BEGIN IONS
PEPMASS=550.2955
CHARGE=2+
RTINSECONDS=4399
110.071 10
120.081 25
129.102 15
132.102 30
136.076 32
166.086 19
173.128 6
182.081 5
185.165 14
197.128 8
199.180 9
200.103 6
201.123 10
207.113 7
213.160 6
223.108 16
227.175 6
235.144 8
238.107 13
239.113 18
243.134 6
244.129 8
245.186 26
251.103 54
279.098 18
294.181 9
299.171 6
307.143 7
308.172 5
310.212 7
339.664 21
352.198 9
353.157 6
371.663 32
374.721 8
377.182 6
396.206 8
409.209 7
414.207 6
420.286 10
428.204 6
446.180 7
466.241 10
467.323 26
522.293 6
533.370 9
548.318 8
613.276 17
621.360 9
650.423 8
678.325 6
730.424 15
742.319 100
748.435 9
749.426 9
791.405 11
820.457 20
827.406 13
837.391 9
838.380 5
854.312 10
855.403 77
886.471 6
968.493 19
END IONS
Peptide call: THNLM[Oxidation]ELLI
Est. probability: 0.90
Next best: KTHMDEILL - 0.05
Another sequence also explains some of the peaks.
Chemical formula: C48H82N12O15S
Matched intensity: 44%
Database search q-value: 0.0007
Protein's organism: Homo sapiens
Precursor neutral mass: 1098.576 Da
Order not fixed by the main ion series: T1-H2
Peak assignments for the first candidate:
- y1, 132.102
- y2, 245.186
- b2, 239.113
- b3, 353.157
- b4, 466.241
- b5, 613.276
- b5^2, 307.143
- b6, 742.319
- b6^2, 371.663
- b7, 855.403
- b7^2, 428.204
- b8, 968.493
- y2-H2O, 227.175
- b6-CH4SO, 678.325
- b7-CH4SO, 791.405
- b7-H2O, 837.391
- b7-NH3, 838.380
- a7, 827.406
- imm. H, 110.071

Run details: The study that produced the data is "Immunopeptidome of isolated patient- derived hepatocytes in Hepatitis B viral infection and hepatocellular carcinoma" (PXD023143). The specimen is from Homo sapiens. Conditions of this sample: extract: HLA-I bound peptides (immunoprecipitation). No protease was used to prepare these peptides. Setup: Orbitrap Fusion Lumos, HCD.